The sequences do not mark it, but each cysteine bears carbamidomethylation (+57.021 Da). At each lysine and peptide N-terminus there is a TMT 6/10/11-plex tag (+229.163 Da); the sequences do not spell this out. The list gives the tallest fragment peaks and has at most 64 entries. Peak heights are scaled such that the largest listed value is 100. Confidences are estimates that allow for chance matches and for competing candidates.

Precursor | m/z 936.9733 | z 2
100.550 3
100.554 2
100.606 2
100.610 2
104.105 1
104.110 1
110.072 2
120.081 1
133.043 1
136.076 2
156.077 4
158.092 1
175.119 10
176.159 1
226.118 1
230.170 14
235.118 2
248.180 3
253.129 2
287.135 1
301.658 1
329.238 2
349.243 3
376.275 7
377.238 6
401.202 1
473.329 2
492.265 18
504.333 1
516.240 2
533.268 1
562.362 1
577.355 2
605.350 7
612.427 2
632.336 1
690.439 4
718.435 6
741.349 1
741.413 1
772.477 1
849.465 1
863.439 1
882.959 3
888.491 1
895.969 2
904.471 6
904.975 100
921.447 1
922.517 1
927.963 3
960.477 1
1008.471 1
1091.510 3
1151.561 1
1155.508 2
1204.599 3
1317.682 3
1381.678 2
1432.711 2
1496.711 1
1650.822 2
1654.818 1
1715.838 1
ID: FDIIM[Oxidation]SGMTVTQER (probable, 95%)
Formula: C77[13C]4H134N19[15N]O26S2
Mass error: -0.2 ppm
Intensity explained: 73%
Backbone bonds with an ion: 9 of 13
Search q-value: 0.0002
Protein: Amino acid ABC transporter substrate-binding protein (DQK91_19230, A0A6P1ZBH2)
Protein positions: 98-111
Protein's organism: Oceanidesulfovibrio marinus
Precursor neutral mass: 1871.932 Da
Peak annotations: 120.081 -> Imm-F, 158.092 -> y1-NH3, 175.119 -> y1, 230.170 -> whole tag, 287.135 -> y2-NH3, 349.243 -> a1, 377.238 -> b1, 492.265 -> b2, 516.240 -> y4-NH3, 533.268 -> y4, 577.355 -> a3, 605.350 -> b3, 632.336 -> y5, 690.439 -> a4, 718.435 -> b4, 904.975 -> p-CH4SO++, 921.447 -> y8, 927.963 -> p-H2O++, 1008.471 -> y9, 1091.510 -> y10-CH4SO, 1155.508 -> y10, 1204.599 -> y11-CH4SO, 1317.682 -> y12-CH4SO, 1381.678 -> y12, 1432.711 -> y13-CH4SO, 1496.711 -> y13

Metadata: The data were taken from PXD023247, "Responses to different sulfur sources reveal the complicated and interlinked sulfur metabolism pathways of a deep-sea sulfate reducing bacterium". Species: Oceanidesulfovibrio marinus. The sample: run type: fraction series; strain: CS1; material: cells. The peptides come from proteins digested with trypsin. Setup: Q Exactive Plus, HCD.